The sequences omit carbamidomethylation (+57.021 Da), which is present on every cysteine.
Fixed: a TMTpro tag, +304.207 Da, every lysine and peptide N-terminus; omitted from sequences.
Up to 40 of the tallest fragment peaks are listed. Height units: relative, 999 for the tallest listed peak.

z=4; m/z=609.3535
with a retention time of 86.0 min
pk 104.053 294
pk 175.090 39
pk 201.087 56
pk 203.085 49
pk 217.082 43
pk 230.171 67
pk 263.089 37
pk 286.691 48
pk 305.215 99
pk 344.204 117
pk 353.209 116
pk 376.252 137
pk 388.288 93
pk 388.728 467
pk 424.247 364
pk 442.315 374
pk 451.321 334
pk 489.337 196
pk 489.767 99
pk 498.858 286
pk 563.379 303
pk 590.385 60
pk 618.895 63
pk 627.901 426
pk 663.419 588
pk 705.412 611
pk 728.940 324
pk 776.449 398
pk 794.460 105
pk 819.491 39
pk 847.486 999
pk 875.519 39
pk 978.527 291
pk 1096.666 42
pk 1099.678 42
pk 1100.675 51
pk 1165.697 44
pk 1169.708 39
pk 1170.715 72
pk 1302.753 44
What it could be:
  AITDAAMMAEELKK (near certain, 99%)
Precursor error: +2.3 ppm
Intensity explained: 78%
Bonds covered: 13 of 13
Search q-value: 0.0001
Residues the ladder does not order: none
Labelled peaks: 451.321 = y1, 442.315 = y2^2, 498.858 = y3^2, 563.379 = y4^2, 627.901 = y5^2, 663.419 = y6^2, 728.940 = y7^2, 794.460 = y8^2, 376.252 = b1, 489.337 = b2, 590.385 = b3, 705.412 = b4, 776.449 = b5, 847.486 = b6, 978.527 = b7, 618.895 = y5-18^2, 819.491 = a6, 175.090 = internal-AM-28, 201.087 = internal-AE, 203.085 = internal-AM, 217.082 = internal-TD, 263.089 = internal-MM, 104.053 = imm(M), 305.215 = cleaved tag

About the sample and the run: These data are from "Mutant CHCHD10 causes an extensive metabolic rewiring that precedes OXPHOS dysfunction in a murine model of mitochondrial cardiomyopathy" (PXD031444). In terms of species, the sample is from Mus musculus. Sample conditions: material: heart. Proteolytic enzyme: trypsin. How were the spectra acquired? On Orbitrap Fusion Lumos, using HCD.